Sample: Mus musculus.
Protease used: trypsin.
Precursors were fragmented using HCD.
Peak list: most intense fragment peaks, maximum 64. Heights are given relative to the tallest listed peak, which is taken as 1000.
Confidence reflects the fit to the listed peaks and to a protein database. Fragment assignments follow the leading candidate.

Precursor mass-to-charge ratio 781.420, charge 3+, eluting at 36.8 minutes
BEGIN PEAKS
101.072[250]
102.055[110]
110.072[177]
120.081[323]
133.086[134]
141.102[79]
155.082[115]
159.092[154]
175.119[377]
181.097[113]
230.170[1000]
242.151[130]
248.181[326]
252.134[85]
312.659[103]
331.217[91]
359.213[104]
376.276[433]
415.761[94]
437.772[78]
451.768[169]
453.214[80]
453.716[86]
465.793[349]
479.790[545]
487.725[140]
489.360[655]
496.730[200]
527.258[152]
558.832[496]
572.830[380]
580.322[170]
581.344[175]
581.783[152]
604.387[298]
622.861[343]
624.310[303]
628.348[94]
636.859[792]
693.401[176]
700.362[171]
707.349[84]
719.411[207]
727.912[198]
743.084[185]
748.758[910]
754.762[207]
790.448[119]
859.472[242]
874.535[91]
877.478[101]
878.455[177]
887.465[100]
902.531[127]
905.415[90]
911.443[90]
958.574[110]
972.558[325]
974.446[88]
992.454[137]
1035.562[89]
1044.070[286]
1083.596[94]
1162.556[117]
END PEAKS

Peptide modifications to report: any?
Yep: a TMT 6/10/11-plex tag on the N-terminus, a TMT 6/10/11-plex tag on K2, phosphorylation on S8 and a TMT 6/10/11-plex tag on K13.

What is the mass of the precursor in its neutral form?
The value is 2341.238 Da, the product of (m/z − 1.00728) and 3.

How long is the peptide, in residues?
13 residues in total.

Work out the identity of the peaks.
101.072,imm Q
102.055,imm E
159.092,imm W
230.170,cleaved tag
242.151,internal QL
331.217,a1
359.213,b1
376.276,y1
415.761,b3^2
479.790,b4^2
489.360,y2
527.258,y7-17^2
572.830,b5^2
604.387,y3
628.348,b6-17^2
636.859,b6^2
693.401,b7^2
719.411,y4
727.912,b8-98^2
748.758,prec-98^3
790.448,y5
859.472,y6-98
878.455,b11-98^2
958.574,b4
972.558,y7-98

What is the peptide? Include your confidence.
- [TMT6plex]-EK[TMT6plex]NQWQLS[Phospho]ADDLK[TMT6plex] [99%]

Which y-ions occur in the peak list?
y1, y2, y3, y4 and y5.

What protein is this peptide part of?
2',3'-cyclic-nucleotide 3'-phosphodiesterase (Cnp, P16330), residues 162 to 174.

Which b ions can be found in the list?
b1, b3, b4, b5, b6 and b7.

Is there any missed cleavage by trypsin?
Yes; the enzyme missed 1, after K2.